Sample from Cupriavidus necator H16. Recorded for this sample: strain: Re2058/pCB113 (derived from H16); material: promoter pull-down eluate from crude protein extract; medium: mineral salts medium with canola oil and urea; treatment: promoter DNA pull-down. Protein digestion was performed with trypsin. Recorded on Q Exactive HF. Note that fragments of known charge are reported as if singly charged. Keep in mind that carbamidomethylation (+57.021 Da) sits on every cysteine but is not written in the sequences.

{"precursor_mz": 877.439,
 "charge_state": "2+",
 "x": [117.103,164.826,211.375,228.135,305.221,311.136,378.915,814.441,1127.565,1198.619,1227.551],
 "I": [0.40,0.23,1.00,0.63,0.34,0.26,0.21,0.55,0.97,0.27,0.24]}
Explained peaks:
y7	814.44
y10 +PTD	1127.57
y11 +A	1198.62
b2 +VQ	228.14
Top hit: VQEQAAPTDGPRDELK
Confidence: 90%
Could also be: none close
Chemical formula: C73H120N22O28
Theoretical neutral mass: 1752.8642 Da
Protein's organism: Cupriavidus necator
Precursor neutral mass: 1752.863 Da
Stretches of unproven order: V1-Q2, E3-A5, P7-D9, G10-K16